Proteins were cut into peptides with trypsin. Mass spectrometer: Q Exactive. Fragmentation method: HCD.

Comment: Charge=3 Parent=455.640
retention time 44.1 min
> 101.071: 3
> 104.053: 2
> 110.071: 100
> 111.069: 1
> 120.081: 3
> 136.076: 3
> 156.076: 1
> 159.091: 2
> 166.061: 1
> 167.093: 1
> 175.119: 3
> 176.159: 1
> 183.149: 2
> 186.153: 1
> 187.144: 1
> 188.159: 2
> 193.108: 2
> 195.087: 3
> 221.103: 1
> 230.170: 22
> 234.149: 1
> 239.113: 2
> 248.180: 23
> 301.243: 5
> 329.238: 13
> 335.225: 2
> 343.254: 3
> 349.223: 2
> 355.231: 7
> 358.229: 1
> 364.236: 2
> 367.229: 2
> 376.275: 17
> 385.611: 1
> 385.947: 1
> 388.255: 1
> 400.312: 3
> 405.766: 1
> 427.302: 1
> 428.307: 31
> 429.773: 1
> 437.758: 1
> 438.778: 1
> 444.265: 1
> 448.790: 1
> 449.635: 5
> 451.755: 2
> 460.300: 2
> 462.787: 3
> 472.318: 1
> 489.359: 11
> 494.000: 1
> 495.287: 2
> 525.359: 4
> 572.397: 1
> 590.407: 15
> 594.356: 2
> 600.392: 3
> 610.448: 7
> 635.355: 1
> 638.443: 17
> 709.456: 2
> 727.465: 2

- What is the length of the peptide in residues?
  Length: 8 residues.

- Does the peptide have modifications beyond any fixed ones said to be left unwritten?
  Yes; a TMT 6/10/11-plex tag on the N-terminus and a TMT 6/10/11-plex tag on K8.

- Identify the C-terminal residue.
  It is lysine (K).

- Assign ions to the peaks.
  {"imm(H)": 110.071, "int HT-H2O": 221.103, "intact tag": 230.170, "int HT": 239.113, "a1": 301.243, "b1": 329.238, "y4-H2O^2": 355.231, "y4^2": 364.236, "y1": 376.275, "b5^2": 388.255, "a2": 400.312, "b2": 428.307, "b6-H2O^2": 429.773, "b6^2": 438.778, "parent-H2O^3": 449.635, "y6-H2O^2": 460.300, "y2": 489.359, "b3": 525.359, "y3-H2O": 572.397, "y3": 590.407, "a4": 610.448, "b4": 638.443, "y4-H2O": 709.456, "y4": 727.465}

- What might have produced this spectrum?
  1) (tmt)-VVPLHTLK(tmt) (confidence 99%)

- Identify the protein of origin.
  Prolyl endopeptidase (LOC100708802, A0A669C126), residues 671 to 678.

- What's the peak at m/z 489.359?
  The m/z 489.359 peak is y2, meaning the last 2 residues (LK), charge 1+.